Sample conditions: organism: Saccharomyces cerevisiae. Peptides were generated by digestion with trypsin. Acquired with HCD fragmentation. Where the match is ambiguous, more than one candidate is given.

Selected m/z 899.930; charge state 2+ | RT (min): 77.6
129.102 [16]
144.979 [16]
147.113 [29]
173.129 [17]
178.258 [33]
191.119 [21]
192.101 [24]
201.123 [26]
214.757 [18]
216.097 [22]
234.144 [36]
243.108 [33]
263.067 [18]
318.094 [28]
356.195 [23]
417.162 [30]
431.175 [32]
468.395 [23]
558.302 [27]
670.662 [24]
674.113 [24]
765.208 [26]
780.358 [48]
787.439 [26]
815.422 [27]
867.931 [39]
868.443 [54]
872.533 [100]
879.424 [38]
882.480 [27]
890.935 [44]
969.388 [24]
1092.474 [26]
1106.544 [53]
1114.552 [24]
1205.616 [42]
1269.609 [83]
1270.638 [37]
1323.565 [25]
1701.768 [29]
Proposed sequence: ISDDVYNIVM(ox)ENKDK - very high
Modifications: oxidation on M10; Formula: C76H123N19O29S; Calculated monoisotopic mass: 1797.8455 Da; Bond coverage: 7 of 14; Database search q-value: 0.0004; Specificity: one end was not made by the enzyme
Peak annotations: y10 = 1269.61 | y9 = 1106.54 | y6 = 780.36 | p-H2O(2+) = 890.94 | y10-CH4SO = 1205.62 | p-CH4SO(2+) = 867.93 | y7 = 879.42 | b4 = 431.18 | internal SDDV = 417.16 | y1 = 147.11 | internal SDD = 318.09 | y7-CH4SO = 815.42 | b2 = 201.12 | a2 = 173.13 | y1-H2O = 129.10